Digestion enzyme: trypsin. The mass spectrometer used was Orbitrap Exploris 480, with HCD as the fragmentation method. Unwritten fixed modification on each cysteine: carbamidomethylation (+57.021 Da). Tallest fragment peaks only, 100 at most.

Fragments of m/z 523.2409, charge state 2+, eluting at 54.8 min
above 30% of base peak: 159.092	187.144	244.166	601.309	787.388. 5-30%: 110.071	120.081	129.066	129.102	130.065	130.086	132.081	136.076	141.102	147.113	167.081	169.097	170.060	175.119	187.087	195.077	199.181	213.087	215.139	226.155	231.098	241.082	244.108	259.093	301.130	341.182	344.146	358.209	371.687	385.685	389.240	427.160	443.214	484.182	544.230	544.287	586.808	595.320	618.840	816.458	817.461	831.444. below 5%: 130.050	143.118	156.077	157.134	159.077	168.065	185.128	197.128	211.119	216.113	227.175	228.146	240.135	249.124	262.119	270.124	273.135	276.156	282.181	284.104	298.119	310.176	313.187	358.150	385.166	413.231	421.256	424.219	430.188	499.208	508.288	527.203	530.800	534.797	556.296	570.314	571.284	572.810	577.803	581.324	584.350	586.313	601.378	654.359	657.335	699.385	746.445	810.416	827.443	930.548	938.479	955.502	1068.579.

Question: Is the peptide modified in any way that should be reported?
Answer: No modifications to list.

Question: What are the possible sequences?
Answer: EEWGWNPK (99%)

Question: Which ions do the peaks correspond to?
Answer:
129.10  y1-H2O
130.09  y1-NH3
147.11  y1
159.09  imm. W
216.11  internal WG-CO
226.16  y2-H2O
231.10  a2
241.08  b2-H2O
244.11  internal WG
244.17  y2
259.09  b2
273.14  internal WN-CO
301.13  internal WN
341.18  y3-NH3
358.15  internal GWN
358.21  y3
385.69  y6-NH3^2
427.16  b3-H2O
430.19  internal WGW
484.18  b4-H2O
544.23  internal WGWN
544.29  y4
601.31  y5
787.39  y6

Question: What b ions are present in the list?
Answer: b2.